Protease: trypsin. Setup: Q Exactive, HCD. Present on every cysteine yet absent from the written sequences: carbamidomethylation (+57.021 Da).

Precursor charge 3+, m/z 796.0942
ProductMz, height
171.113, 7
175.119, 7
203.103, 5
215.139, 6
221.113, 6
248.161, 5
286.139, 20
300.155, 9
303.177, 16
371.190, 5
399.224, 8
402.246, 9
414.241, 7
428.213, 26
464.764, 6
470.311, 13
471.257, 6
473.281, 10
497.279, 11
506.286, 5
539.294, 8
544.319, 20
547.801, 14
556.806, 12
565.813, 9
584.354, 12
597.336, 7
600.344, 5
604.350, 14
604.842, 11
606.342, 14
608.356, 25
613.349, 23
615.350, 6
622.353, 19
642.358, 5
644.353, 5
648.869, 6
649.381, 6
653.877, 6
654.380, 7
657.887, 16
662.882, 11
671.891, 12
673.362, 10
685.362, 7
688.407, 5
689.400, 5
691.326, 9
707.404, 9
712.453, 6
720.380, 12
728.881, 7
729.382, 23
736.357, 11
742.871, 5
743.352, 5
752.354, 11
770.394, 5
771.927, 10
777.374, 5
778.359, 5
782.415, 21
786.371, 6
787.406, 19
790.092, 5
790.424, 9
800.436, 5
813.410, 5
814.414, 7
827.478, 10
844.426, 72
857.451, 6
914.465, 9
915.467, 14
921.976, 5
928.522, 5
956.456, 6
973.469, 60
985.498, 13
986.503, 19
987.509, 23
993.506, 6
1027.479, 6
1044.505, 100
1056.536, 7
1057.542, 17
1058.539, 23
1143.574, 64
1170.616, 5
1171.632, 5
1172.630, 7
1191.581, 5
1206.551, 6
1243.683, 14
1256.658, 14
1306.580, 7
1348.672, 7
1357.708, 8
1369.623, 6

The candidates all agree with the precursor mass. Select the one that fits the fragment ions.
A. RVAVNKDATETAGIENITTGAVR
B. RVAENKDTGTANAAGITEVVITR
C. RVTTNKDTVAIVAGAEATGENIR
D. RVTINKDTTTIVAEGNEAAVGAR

The answer is D.

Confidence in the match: 99%
Interpreted peaks:
| m/z | ion |
|---|---|
| 171.113 | int. VA |
| 175.119 | y1 |
| 203.103 | int. TT |
| 215.139 | int. TI |
| 300.155 | int. VAE |
| 303.177 | y3 |
| 371.190 | int. EAAV |
| 402.246 | y4 |
| 414.241 | b7(2+) |
| 464.764 | b8(2+) |
| 470.311 | b4 |
| 471.257 | int. INKD |
| 473.281 | y5 |
| 506.286 | b9-H2O(2+) |
| 544.319 | y6 |
| 556.806 | b10-H2O(2+) |
| 565.813 | b10(2+) |
| 584.354 | b5 |
| 613.349 | b11-H2O(2+) |
| 622.353 | b11(2+) |
| 662.882 | b12-H2O(2+) |
| 671.891 | b12(2+) |
| 673.362 | y7 |
| 707.404 | b13(2+) |
| 712.453 | b6 |
| 771.927 | b14(2+) |
| 787.406 | y8 |
| 790.092 | precursor-H2O(3+) |
| 790.424 | precursor-NH3(3+) |
| 800.436 | b15(2+) |
| 827.478 | b7 |
| 844.426 | y9 |
| 857.451 | b16(2+) |
| 921.976 | b17(2+) |
| 928.522 | b8 |
| 973.469 | y10 |
| 1027.479 | y11-NH3 |
| 1044.505 | y11 |
| 1057.542 | y21-NH3(2+) |
| 1143.574 | y12 |
| 1256.658 | y13 |
| 1357.708 | y14 |